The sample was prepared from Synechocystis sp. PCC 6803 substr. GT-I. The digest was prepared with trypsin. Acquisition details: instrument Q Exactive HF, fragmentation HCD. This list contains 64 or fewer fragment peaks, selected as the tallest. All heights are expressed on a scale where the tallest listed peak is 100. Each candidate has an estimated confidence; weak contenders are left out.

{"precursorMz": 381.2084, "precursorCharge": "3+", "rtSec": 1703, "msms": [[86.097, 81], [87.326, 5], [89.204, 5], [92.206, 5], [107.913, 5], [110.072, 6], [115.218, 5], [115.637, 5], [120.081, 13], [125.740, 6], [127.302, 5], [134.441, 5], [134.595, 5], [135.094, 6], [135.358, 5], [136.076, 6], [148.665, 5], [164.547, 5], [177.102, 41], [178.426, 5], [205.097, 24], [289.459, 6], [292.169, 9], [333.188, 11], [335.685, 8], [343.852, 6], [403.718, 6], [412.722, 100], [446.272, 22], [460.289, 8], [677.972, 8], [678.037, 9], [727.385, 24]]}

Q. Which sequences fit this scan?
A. GFIPGSHISAR, 99%

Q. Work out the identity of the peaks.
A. 333.188 y3, 446.272 y4, 292.169 y5++, 335.685 y6++, 727.385 y7, 412.722 y8++, 205.097 b2, 403.718 y8-H2O++, 177.102 a2, 86.097 L/I immonium, 110.072 H immonium, 120.081 F immonium

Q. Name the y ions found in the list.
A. y3, y4, y5, y6, y7 and y8.

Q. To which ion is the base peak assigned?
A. It is y8++ at m/z 412.722: the last 8 residues (PGSHISAR), charge 2+.